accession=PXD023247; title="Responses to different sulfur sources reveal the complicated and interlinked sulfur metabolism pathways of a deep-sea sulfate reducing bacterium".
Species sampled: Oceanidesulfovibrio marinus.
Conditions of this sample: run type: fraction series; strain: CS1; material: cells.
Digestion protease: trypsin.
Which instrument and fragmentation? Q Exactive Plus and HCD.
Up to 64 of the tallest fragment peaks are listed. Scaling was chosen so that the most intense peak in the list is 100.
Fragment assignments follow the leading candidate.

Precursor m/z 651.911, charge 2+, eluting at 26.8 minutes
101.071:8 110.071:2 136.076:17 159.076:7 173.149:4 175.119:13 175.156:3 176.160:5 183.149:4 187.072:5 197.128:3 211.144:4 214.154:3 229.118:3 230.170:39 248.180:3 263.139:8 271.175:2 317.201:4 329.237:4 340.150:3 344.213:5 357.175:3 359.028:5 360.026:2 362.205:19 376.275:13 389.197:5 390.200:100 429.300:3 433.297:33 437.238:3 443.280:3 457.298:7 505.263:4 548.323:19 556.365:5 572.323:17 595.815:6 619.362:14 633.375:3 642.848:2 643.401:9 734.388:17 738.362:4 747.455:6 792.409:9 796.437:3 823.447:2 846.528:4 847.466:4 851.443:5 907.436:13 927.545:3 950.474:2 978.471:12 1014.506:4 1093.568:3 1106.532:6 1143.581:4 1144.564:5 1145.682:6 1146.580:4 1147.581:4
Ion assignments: 230.170: intact tag | 344.213: b1 | 376.275: y1 | 429.300: a2 | 457.298: b2 | 556.365: b3 | 643.401: b4 | 747.455: y5 | 846.528: y6 | 927.545: b7
Suggested sequence: [TMT6plex]-NLVSNAVK[TMT6plex] [90%]
Modifications: a TMT 6/10/11-plex tag on the N-terminus and a TMT 6/10/11-plex tag on K8 | Backbone bonds with an ion: 5 of 7 | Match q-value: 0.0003 | Neutral mass: 1301.807 Da | Order taken from the database: N5-V7